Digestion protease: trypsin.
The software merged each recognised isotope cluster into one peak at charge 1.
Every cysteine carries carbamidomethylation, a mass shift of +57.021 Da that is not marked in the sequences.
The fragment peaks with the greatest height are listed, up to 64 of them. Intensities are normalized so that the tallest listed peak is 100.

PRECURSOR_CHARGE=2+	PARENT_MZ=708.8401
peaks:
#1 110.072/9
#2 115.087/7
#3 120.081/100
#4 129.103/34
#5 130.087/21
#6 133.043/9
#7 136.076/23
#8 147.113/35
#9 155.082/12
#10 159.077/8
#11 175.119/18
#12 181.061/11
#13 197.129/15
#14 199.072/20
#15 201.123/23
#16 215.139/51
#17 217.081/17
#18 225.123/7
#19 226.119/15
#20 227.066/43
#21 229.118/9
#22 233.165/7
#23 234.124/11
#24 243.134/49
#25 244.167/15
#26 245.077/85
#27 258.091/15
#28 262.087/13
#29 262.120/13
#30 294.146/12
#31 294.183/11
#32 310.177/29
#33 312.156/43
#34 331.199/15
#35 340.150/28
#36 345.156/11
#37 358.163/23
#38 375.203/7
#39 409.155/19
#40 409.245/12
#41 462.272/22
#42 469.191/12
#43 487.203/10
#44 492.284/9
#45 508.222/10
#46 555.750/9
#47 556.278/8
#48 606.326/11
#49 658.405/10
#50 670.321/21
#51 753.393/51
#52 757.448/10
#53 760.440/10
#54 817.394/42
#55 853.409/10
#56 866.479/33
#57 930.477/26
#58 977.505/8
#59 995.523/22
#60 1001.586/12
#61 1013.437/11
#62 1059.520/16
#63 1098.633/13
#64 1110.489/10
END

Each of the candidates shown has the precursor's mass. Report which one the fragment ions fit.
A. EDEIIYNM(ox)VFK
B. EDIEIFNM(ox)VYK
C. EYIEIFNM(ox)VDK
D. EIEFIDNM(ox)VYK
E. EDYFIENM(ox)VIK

(B)

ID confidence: 99%
Fragment ions:
immonium F 120.081
y1-H2O 129.103
y1-NH3 130.087
immonium Y 136.076
y1 147.113
int. DI-CO 201.123
int. IE-CO 215.139
a2 217.081
int. IE-H2O 225.123
b2-H2O 227.066
int. DI 229.118
int. FN-CO 234.124
int. IE 243.134
b2 245.077
int. NM(ox) 262.087
int. FN 262.120
y2 310.177
b3-H2O 340.150
b3 358.163
int. IFN 375.203
int. FNM(ox) 409.155
y3 409.245
b4-H2O 469.191
b4 487.203
y4-CH4SO 492.284
int. FNM(ox)V 508.222
y4 556.278
y5-CH4SO 606.326
y5 670.321
y6-CH4SO 753.393
y6 817.394
y7-CH4SO 866.479
y7 930.477
y8-CH4SO 995.523
y8 1059.520